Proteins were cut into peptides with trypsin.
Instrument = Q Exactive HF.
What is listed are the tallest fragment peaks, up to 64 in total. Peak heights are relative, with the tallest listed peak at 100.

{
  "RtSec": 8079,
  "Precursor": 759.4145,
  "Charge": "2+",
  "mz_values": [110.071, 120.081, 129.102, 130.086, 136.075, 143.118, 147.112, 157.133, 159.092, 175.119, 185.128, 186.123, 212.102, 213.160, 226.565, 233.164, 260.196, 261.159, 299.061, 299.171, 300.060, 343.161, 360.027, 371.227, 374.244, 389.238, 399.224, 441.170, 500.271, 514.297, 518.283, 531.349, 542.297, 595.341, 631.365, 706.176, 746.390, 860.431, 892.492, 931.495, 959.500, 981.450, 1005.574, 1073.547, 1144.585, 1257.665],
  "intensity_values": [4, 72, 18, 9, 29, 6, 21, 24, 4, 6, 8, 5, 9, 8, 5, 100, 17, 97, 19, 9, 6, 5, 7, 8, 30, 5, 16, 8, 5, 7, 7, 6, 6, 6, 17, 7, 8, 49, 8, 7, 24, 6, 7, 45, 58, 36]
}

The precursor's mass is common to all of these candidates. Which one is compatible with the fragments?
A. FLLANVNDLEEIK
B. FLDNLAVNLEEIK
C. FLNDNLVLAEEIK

The peptide is FLLANVNDLEEIK (A). b and y ions matched to peaks: 13 for A, 7 for B and 6 for C.

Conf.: very strong, 99%
Annotated peaks:
120.081 imm. F
129.102 y1-H2O
130.086 y1-NH3
147.112 y1
157.133 internal LA-CO
185.128 internal LA
233.164 a2
260.196 y2
261.159 b2
299.171 internal LAN
343.161 internal NDL
371.227 y3-H2O
374.244 b3
389.238 y3
500.271 y4-H2O
518.283 y4
542.297 b5-NH3
631.365 y5
746.390 y6
860.431 y7
959.500 y8
1073.547 y9
1144.585 y10
1257.665 y11